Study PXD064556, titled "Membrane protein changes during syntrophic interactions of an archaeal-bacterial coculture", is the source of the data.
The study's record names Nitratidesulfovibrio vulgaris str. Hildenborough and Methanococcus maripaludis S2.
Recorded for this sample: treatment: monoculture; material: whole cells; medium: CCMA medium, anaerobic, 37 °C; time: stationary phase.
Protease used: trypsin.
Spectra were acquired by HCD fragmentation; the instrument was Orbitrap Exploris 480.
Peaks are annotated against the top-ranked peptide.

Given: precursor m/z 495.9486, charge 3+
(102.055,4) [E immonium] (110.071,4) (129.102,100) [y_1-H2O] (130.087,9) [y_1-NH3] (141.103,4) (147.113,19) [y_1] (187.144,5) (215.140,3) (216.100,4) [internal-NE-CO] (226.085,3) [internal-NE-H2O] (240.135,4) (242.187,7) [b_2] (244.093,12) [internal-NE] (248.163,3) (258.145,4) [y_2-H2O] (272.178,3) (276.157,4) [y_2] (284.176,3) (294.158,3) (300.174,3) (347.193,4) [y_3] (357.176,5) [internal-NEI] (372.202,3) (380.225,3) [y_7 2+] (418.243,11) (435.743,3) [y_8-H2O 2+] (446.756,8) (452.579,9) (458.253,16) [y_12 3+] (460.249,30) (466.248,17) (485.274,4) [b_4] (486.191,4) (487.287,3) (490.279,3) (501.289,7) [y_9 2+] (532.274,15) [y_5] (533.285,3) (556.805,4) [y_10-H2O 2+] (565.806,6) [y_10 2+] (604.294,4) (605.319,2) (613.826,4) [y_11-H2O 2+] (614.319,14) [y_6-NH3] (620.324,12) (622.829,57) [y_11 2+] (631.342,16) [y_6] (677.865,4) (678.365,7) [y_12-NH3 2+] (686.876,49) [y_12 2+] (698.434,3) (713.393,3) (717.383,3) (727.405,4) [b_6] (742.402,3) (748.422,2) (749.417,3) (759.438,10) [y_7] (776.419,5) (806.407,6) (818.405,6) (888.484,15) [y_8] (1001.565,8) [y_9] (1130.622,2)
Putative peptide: IKNEIEKVNAAEK - 65% / IKNELEKVNAAEK - 30%
I/L variants: identical fragment masses.